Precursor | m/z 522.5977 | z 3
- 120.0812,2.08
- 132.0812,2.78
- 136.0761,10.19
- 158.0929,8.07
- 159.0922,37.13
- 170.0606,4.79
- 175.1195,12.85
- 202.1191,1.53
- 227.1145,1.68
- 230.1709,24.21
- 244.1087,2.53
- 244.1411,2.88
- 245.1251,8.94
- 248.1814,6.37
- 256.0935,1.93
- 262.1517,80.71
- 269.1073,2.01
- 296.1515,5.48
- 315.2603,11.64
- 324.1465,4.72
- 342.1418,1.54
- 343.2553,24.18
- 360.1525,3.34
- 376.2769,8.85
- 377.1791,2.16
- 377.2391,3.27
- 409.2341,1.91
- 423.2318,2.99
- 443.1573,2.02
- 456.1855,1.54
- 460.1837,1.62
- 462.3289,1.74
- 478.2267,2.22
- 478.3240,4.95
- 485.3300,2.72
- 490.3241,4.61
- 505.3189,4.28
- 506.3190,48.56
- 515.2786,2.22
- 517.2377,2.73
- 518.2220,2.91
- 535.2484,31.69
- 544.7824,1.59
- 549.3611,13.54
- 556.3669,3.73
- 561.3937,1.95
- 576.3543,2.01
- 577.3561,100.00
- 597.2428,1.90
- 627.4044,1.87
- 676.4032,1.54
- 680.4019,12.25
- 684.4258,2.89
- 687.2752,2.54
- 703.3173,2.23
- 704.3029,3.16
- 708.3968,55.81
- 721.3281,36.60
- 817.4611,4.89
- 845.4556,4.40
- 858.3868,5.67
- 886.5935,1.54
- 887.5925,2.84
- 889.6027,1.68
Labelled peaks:
* 577.3561 = b3
* 262.1517 = y2
* 708.3968 = b4
* 506.3190 = b2
* 159.0922 = imm(W)
* 721.3281 = y6
* 535.2484 = y5
* 230.1709 = tag ion
* 343.2553 = b1
* 549.3611 = a3
* 175.1195 = y1
* 680.4019 = a4
* 315.2603 = a1
* 136.0761 = imm(Y)
* 245.1251 = y2-NH3
* 158.0929 = y1-NH3
* 858.3868 = y7
* 296.1515 = internal HW-CO
* 478.3240 = a2
* 817.4611 = a5
* 324.1465 = internal HW
* 845.4556 = b5
* 360.1525 = y3-NH3
* 704.3029 = y6-NH3
* 423.2318 = b5^2
* 518.2220 = y5-NH3
* 244.1411 = y2-H2O
* 517.2377 = y5-H2O
* 244.1087 = internal WG
* 703.3173 = y6-H2O
* 478.2267 = y4
* 377.1791 = y3
* 269.1073 = internal MH
* 460.1837 = internal WGTD
* 544.7824 = b7^2
Candidates:
1) [+229.1629]-IYAMHWGTDSR: near certain
Monoisotopic mass: 1564.7659 Da | Precursor error: +3.4 ppm | Matched intensity: 88% | Backbone bonds with an ion: 10 of 10 | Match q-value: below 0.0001 | Observed mass: 1564.771 Da | Order not fixed by the main ion series: none

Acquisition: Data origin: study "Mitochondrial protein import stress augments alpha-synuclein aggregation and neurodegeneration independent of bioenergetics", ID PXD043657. The sample originates from Mus musculus. The digest was prepared with trypsin. The spectra were recorded on Orbitrap Fusion Lumos.